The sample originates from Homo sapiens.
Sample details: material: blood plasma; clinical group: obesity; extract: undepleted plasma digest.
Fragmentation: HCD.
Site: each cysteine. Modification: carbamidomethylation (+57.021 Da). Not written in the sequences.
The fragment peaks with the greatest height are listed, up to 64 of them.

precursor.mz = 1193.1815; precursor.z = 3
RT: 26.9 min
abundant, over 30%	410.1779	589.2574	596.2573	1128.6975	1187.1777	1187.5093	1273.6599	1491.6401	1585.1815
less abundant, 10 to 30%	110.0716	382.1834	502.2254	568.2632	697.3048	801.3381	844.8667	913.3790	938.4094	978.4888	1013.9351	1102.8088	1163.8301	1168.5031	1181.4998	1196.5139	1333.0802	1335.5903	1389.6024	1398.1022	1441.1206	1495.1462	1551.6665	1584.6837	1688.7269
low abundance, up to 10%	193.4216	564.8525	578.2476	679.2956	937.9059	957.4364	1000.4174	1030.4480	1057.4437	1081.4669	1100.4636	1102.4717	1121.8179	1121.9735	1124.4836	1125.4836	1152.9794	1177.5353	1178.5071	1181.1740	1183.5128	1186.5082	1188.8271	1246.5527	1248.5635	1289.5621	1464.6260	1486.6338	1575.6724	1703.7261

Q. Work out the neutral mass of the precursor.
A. The m/z less the proton mass (1.00728), all multiplied by 3, is 3576.523 Da.

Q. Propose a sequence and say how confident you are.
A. GSAGHWTSESSVSGSTGQWHSESGSFRPDSPGSGNA [99%]

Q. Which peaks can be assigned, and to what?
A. 110.07: imm H | 382.18: a5 | 410.18: b5 | 502.23: y6 | 568.26: a6 | 578.25: b6-H2O | 589.26: y7 | 596.26: b6 | 679.30: b7-H2O | 697.30: b7 | 801.34: y9 | 844.87: y17²⁺ | 913.38: b9 | 937.91: y18²⁺ | 938.41: y18²⁺ 13C | 957.44: y10 | 1000.42: b10 | 1013.94: b20²⁺ | 1030.45: y20²⁺ | 1057.44: b21²⁺ | 1121.97: b22²⁺ | 1124.48: y22²⁺ | 1168.50: b12-H2O | 1186.51: b12 | 1187.18: precursor-H2O³⁺ | 1187.51: precursor-NH3³⁺ | 1196.51: y24²⁺ | 1248.56: y13 | 1289.56: y26²⁺ | 1333.08: y27²⁺ | 1335.59: y14 | 1441.12: y29²⁺ | 1464.63: y15 | 1486.63: b29-NH3²⁺ | 1491.64: y30²⁺ | 1495.15: b29²⁺ | 1551.67: y16 | 1575.67: b17 | 1584.68: y31²⁺ | 1585.18: y31²⁺ 13C | 1688.73: y17 | 1703.73: b18

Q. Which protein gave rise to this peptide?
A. Fibrinogen alpha chain (FGA, P02671), residues 368 to 403.

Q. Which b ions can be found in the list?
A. b5, b6, b7, b9, b10, b12, b17, b18, b20, b21, b22 and b29.